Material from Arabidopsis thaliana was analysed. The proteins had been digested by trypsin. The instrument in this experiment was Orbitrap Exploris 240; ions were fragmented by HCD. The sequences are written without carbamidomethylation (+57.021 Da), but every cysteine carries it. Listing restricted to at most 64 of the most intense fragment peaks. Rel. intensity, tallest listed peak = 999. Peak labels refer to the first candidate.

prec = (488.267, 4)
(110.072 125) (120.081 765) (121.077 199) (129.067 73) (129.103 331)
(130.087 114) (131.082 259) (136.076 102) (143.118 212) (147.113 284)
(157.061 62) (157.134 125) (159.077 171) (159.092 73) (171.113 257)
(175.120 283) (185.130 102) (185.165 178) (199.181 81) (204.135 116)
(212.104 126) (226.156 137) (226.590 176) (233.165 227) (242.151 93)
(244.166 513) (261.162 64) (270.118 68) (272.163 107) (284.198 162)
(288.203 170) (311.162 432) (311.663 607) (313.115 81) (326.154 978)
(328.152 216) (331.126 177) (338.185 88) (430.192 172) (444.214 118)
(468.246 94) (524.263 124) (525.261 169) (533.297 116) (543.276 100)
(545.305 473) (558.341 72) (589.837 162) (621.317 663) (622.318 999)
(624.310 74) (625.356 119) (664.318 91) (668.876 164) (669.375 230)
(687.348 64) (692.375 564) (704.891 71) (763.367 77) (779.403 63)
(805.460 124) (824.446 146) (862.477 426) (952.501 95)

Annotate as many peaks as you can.
110.072  imm(H)
129.103  y1-H2O
130.087  y1-NH3
147.113  y1
159.092  imm(W)
226.156  y2-H2O
244.166  y2
430.192  b5
468.246  y7-NH3^2
525.261  b6-H2O
533.297  y8^2
543.276  b6
558.341  y4
589.837  y9^2
625.356  y10^2
668.876  y11^2
669.375  y5-H2O
824.446  y6
952.501  y7

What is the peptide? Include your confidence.
VN(deam)SAGIASALIQHEWKPK (95%)